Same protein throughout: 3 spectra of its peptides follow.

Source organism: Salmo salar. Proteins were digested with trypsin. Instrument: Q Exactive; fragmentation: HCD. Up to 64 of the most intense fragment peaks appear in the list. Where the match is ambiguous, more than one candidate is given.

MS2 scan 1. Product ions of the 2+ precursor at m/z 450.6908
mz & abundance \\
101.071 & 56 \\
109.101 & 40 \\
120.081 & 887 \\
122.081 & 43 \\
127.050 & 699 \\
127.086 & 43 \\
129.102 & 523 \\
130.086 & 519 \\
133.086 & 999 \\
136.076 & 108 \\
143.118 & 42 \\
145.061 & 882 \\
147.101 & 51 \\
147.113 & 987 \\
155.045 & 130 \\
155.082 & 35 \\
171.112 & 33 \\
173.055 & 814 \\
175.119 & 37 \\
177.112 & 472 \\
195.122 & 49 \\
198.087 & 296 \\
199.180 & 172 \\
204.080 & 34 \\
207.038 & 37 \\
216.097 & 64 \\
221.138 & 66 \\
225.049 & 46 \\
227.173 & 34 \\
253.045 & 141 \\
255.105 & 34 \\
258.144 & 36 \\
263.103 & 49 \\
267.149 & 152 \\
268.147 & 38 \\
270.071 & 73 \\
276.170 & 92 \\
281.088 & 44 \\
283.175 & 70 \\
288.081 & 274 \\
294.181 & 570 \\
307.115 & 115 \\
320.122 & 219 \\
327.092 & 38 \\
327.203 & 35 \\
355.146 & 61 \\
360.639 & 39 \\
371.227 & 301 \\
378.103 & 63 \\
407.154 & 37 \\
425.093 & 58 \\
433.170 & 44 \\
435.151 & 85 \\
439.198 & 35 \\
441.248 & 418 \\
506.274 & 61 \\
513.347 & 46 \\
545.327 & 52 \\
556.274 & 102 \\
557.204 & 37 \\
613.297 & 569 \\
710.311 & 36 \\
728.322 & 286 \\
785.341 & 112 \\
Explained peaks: y1 at 147.11 | y2 at 294.18 | y3 at 441.25 | y4 at 556.27 | y5 at 613.30 | y6 at 728.32 | y7 at 785.34 | b2 at 173.06 | b3 at 288.08 | y1-18 at 129.10 | y1-17 at 130.09 | y2-18 at 276.17 | y6-18 at 710.31 | b2-18 at 155.05 | b3-18 at 270.07 | b4-18 at 327.09 | a2 at 145.06 | internal DF at 263.10 | internal GDF at 320.12 | internal DGDF at 435.15 | imm F at 120.08
Peptide call: DGDGDFFK
Match confidence: 99%

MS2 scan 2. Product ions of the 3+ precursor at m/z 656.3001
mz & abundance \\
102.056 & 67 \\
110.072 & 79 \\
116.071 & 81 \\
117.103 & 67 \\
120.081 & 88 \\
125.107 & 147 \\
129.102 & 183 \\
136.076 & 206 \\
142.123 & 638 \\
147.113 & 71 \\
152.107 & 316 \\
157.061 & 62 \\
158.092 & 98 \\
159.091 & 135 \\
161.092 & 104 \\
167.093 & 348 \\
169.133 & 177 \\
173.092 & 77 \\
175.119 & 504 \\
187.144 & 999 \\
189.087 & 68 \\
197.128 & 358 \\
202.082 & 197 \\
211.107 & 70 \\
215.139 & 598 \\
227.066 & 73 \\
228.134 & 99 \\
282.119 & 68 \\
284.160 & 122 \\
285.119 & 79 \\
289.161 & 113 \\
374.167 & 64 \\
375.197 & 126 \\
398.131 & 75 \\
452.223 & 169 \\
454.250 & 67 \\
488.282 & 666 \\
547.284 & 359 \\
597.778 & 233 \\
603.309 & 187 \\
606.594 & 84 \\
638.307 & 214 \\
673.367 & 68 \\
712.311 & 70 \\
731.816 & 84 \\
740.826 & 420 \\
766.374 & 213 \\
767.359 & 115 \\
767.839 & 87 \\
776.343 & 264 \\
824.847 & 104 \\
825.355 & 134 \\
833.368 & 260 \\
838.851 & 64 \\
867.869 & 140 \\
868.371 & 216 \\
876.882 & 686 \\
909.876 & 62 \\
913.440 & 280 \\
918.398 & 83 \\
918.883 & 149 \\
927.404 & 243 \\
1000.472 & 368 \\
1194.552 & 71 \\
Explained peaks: y1 at 175.12 | y3 at 375.20 | y4 at 488.28 | y5 at 603.31 | y6 at 766.37 | y7 at 913.44 | y8 at 1000.47 | y9 at 1194.55 | y9(2+) at 597.78 | y11(2+) at 712.31 | y12(2+) at 740.83 | y13(2+) at 776.34 | y14(2+) at 833.37 | y15(2+) at 876.88 | y16(2+) at 927.40 | b2 at 215.14 | y1-17 at 158.09 | y12-18(2+) at 731.82 | y14-17(2+) at 824.85 | y15-18(2+) at 867.87 | y15-17(2+) at 868.37 | y16-18(2+) at 918.40 | y16-17(2+) at 918.88 | b2-18 at 197.13 | b3-18 at 284.16 | a2 at 187.14 | internal TS-28 at 161.09 | internal TS at 189.09 | internal SN at 202.08 | internal H(+57.02)S at 282.12 | internal TSNA at 374.17 | imm E at 102.06 | imm H at 110.07 | imm F at 120.08 | imm Y at 136.08 | y14-17(2+) M+1 at 825.36
Peptide call: LTSNAGNDH(+57.02)SFYDLAER
Match confidence: 90%

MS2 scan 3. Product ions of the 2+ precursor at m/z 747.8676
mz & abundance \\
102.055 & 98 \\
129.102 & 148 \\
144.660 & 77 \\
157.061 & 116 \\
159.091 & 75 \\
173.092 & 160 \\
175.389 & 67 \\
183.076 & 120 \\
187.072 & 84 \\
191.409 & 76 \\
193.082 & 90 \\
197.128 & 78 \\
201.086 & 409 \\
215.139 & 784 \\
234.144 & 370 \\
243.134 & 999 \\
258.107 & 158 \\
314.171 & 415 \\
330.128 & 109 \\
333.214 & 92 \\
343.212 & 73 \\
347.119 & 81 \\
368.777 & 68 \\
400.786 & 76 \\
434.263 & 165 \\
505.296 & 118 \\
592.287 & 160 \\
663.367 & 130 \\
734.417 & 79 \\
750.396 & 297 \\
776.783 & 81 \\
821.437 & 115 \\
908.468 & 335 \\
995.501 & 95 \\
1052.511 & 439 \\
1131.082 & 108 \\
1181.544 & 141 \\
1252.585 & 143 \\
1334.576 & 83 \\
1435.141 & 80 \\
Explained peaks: y2 at 234.14 | y3 at 333.21 | y4 at 434.26 | y5 at 505.30 | y7 at 663.37 | y8 at 750.40 | y9 at 821.44 | y10 at 908.47 | y11 at 995.50 | y12 at 1052.51 | b2 at 243.13 | b3 at 314.17 | y1-18 at 129.10 | a2 at 215.14 | internal AT at 173.09 | internal EA-18 at 183.08 | internal EG at 187.07 | internal EA at 201.09 | internal AEG at 258.11 | internal EAE at 330.13 | imm E at 102.06
Peptide call: LEAEGSSASSAATVSK
Match confidence: 99%

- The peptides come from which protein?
  Fibrinogen alpha chain (LOC106578169, A0A1S3N9Y0).

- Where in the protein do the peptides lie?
  LTSNAGNDHSFYDLAER (114-130), LEAEGSSASSAATVSK (258-273), DGDGDFFK (329-336).

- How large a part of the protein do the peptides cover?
  41 of 503 residues, which is 8%.